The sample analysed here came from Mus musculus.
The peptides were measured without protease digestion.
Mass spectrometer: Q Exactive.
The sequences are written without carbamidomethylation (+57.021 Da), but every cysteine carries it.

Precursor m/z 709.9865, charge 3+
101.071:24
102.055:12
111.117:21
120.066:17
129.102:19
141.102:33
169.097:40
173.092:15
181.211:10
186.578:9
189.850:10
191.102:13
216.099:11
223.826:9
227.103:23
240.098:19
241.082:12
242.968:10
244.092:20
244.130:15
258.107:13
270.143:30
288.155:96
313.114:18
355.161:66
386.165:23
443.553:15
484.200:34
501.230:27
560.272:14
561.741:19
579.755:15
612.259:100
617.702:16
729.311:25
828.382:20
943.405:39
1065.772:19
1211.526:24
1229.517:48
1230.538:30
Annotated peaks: 120.066 is y1 +T, 191.102 is y2 +A, 288.155 is y3 +P, 258.107 is b2 +EQ, 729.311 is b6, 828.382 is b7 +V, 943.405 is b8 +D, 579.755 is b10++ +QS, 1229.517 is b11 +A, 173.092 is y2-H2O, 270.143 is y3-H2O, 240.098 is b2-H2O, 241.082 is b2-NH3, 1211.526 is b11-H2O, 102.055 is a1, 355.161 is internal PEQ, 386.165 is internal QEQ, 484.200 is internal PEQE, 612.259 is internal PEQEQ, 101.071 is imm Q
Putative peptide: EQRGEEVDQSAPEQEQPAT
Chance of being right: 99%
Runners-up: nothing close
Chemical formula: C85H134N26O38 | Matched intensity: 62% | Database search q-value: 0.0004 | Source protein: Band 4.1-like protein 3 (Epb41l3, Q9WV92) | Residues: 747-765 | Organism: Mus musculus | Residues whose order the peaks leave open: E1-Q2, R3-E6, Q9-S10, P12-Q16